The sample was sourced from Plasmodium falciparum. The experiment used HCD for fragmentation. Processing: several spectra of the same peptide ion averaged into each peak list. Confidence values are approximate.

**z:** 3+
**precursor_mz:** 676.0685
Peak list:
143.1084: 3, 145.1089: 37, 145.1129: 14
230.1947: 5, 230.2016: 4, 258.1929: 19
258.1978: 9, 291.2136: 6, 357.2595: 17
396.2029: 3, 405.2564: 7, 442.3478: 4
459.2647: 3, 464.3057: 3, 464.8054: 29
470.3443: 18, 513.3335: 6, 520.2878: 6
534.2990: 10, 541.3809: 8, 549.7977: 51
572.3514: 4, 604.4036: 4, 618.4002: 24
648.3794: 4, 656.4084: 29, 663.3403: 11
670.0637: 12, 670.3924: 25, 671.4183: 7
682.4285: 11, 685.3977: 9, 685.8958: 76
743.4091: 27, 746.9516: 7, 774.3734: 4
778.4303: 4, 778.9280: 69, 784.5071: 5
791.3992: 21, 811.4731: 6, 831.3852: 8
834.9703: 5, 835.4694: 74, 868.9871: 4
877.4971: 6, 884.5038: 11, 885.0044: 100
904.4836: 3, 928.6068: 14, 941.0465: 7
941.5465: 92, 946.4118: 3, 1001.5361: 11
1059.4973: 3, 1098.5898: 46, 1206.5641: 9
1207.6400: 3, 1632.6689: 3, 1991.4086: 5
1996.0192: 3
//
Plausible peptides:
#1 (+144.10)-IVLADK(+144.10)PPIQEENK(+144.10) | 0.99
PTMs: an iTRAQ 4-plex tag on the N-terminus, an iTRAQ 4-plex tag on K6 and an iTRAQ 4-plex tag on K14
Elemental formula: C83[13C]9H156N21[15N]3O26
Calculated monoisotopic mass: 2025.1836 Da
Intensity explained: 77%
Fragment ions:
* 145.1089 = intact tag
* 258.1929 = b1+
* 291.2136 = y1+
* 357.2595 = b2+
* 396.2029 = y5++
* 405.2564 = y2+
* 442.3478 = a3+
* 459.2647 = int(ADK(+144.10))
* 464.8054 = b6++
* 470.3443 = b3+
* 513.3335 = b7++
* 534.2990 = y3+
* 541.3809 = b4+
* 549.7977 = y8++
* 572.3514 = int(LADK(+144.10))
* 618.4002 = b9++
* 656.4084 = b5+
* 663.3403 = y4+
* 670.0637 = precursor-H2O+++
* 670.3924 = precursor-NH3+++
* 682.4285 = b10++
* 685.8958 = y9++
* 743.4091 = y10++
* 746.9516 = b11++
* 774.3734 = y5-NH3+
* 778.9280 = y11++
* 791.3992 = y5+
* 811.4731 = b12++
* 835.4694 = y12++
* 885.0044 = y13++
* 904.4836 = y6+
* 928.6068 = b6+
* 1001.5361 = y7+
* 1098.5898 = y8+